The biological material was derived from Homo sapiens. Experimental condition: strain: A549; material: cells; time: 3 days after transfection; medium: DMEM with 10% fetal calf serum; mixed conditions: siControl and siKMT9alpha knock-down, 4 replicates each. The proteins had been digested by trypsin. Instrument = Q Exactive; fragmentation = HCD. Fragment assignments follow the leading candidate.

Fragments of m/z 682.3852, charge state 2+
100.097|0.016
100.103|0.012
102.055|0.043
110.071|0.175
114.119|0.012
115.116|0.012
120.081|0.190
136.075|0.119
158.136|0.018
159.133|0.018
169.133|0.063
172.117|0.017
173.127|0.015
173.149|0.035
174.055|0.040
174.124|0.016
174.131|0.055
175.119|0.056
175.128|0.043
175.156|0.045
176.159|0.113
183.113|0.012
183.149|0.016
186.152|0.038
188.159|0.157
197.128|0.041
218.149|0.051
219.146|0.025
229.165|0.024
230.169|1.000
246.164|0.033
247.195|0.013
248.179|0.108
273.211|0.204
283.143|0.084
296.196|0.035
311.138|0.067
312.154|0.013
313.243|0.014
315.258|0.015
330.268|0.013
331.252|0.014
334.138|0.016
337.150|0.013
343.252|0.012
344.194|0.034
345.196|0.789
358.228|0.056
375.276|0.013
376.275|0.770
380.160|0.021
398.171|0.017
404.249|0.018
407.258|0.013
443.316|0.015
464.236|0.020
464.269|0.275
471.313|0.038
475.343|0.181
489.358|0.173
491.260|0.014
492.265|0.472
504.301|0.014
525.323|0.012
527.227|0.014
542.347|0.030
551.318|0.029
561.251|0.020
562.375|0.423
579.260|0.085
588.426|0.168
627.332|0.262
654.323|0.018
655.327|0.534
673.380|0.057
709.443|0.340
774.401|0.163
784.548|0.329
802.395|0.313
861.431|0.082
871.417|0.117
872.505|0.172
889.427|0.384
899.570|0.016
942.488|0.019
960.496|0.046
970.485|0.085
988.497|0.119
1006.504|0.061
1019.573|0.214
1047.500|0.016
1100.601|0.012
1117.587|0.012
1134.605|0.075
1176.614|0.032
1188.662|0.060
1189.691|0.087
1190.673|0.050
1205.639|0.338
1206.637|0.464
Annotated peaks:
- 376.28: y(1) +K(+229.16)
- 475.34: y(2) +V
- 562.38: y(3) +S
- 709.44: y(4) +F
- 872.51: y(5) +Y
- 1019.57: y(6) +F
- 345.20: b(1) +(+229.16)-D
- 492.27: b(2) +F
- 655.33: b(3) +Y
- 802.40: b(4) +F
- 889.43: b(5) +S
- 988.50: b(6) +V
- 871.42: b(5)-H2O
- 970.49: b(6)-H2O
- 464.27: a(2)
- 627.33: a(3)
- 774.40: a(4)
- 861.43: a(5)
- 960.50: a(6)
- 673.38: precursor-H2O^2
- 283.14: internal FY-CO
- 311.14: internal FY
- 380.16: internal YFS-H2O
- 398.17: internal YFS
- 120.08: immonium F
- 136.08: immonium Y
- 230.17: intact tag
Peptide call: (+229.16)-DFYFSVK(+229.16)
Assignment confidence: 0.99
Precursor mass error: -2.3 ppm; Share of listed intensity explained: 64%; Bond coverage: 6 of 6; Precursor neutral mass: 1362.756 Da; Residues the ladder does not order: none